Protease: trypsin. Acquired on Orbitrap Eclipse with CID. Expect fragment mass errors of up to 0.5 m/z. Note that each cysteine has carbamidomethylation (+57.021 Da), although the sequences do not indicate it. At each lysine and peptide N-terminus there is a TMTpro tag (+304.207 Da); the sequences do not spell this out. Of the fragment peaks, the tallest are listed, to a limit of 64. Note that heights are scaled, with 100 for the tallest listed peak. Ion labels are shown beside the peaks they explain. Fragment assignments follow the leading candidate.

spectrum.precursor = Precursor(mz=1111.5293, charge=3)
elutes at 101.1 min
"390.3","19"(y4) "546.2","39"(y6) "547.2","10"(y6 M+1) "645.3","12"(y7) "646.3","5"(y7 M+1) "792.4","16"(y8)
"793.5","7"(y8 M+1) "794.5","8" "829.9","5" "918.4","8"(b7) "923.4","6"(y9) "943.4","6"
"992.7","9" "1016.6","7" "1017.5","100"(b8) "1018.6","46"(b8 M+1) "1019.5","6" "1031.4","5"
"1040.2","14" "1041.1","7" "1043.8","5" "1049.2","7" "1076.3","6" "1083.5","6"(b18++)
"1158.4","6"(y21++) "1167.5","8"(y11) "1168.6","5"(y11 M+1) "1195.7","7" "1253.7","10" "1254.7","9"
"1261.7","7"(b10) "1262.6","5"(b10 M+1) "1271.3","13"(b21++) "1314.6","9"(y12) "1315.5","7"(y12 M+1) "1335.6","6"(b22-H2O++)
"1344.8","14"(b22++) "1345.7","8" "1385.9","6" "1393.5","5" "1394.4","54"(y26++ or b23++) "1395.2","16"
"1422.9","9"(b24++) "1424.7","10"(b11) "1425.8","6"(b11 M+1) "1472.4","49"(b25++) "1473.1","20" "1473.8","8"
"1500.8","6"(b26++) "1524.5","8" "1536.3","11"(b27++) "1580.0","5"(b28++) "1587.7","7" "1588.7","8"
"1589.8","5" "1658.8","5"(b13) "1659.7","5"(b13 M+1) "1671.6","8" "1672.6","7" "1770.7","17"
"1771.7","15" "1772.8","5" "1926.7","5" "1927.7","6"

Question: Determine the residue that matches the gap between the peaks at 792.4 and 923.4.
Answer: The spacing comes out at 131.0. That corresponds to methionine (M), residue mass 131.0.

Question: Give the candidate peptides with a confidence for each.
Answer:
1. AVAGEADVPFYYASGSEFDEMFVGVGASR (confidence 99%)

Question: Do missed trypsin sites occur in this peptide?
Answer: It has none.

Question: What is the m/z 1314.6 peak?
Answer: m/z 1314.6 corresponds to y12, i.e. the last 12 residues (FDEMFVGVGASR), charge 1+.

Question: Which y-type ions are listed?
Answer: y4, y6, y7, y8, y9, y11, y12 and y21.

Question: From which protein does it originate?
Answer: ATP-dependent zinc metalloprotease YME1L1 (YME1L1, Q96TA2), residues 391 to 419.